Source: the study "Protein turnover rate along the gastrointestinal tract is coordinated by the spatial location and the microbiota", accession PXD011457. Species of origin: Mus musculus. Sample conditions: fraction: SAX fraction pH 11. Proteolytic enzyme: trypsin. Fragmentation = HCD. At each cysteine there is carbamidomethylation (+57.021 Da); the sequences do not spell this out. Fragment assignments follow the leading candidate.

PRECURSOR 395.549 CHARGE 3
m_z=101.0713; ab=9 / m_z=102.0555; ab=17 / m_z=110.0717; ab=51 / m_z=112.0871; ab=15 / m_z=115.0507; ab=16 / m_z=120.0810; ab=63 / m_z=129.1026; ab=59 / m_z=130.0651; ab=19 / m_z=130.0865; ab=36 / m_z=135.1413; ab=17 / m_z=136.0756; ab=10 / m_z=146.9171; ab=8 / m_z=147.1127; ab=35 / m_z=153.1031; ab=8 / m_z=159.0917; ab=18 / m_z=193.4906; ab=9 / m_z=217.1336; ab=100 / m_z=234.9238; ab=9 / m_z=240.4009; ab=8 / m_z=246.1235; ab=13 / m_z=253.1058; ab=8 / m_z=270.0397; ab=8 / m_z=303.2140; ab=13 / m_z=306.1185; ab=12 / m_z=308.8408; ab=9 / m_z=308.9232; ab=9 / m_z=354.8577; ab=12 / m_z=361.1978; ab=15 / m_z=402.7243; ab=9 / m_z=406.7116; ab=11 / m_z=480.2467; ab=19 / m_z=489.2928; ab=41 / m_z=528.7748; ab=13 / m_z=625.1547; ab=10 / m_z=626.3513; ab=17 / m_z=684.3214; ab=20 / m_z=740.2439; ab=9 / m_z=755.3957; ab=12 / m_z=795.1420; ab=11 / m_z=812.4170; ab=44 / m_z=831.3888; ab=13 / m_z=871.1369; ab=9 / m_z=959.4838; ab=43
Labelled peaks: {"y1 +K": 147.1127, "y2 +R": 303.2140, "y3 +W": 489.2928, "y4 +H": 626.3513, "y5 +E": 755.3957, "y6 +G": 812.4170, "y6++": 406.7116, "y7 +F": 959.4838, "y7++": 480.2467, "y8++ +P": 528.7748, "y1-H2O": 129.1026, "y1-NH3": 130.0865, "immonium E": 102.0555, "immonium H": 110.0717, "immonium R-NH3": 112.0871, "immonium F": 120.0810, "immonium W": 159.0917}
Peptide candidates: {"KPFGEHWRK": "very strong"}
Modifications: none | Calculated mass: 1183.6251 Da | Bonds covered: 8 of 8 | Observed mass: 1183.625 Da